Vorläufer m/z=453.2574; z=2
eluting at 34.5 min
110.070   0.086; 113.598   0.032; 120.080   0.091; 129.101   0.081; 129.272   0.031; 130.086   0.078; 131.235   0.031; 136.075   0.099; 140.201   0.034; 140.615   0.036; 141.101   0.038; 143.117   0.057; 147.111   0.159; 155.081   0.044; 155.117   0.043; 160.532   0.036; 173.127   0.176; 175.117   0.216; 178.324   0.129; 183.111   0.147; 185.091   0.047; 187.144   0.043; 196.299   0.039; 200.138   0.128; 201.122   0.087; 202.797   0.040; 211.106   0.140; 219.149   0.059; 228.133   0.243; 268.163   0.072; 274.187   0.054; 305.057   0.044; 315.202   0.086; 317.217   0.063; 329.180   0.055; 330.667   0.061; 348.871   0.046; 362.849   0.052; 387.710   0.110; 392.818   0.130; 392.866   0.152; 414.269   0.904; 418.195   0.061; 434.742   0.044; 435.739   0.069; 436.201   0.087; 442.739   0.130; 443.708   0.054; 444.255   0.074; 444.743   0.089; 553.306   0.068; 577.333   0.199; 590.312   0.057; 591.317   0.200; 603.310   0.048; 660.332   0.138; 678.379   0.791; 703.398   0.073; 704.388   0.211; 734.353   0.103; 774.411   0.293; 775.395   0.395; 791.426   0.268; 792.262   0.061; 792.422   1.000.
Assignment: INTYPGIK (secure)
Modified residues: none
Molecular formula: C42H68N10O12
Calculated mass: 904.5018 Da
Precursor mass error: -1.7 ppm
Share of listed intensity explained: 57%
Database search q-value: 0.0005
Measured neutral mass: 904.500 Da
Marked peaks:
129.101 y1-H2O
130.086 y1-NH3
136.075 immonium Y
147.111 y1
155.081 int(PG)
200.138 a2
211.106 b2-NH3
228.133 b2
268.163 int(PGI)
317.217 y3
329.180 b3
387.710 y7-H2O^2
414.269 y4
444.255 precursor-H2O^2
444.743 precursor-NH3^2
577.333 y5
678.379 y6
774.411 y7-H2O
775.395 y7-NH3
792.422 y7

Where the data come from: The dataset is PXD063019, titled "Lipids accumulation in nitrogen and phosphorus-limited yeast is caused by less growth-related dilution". Species in the dataset: Yarrowia lipolytica and Rhodotorula toruloides. Conditions of this sample: strain: IFO0880; material: cells; method: label-free data-dependent acquisition, Orbitrap Fusion Lumos. Protein cleavage by trypsin. Fragmentation = HCD.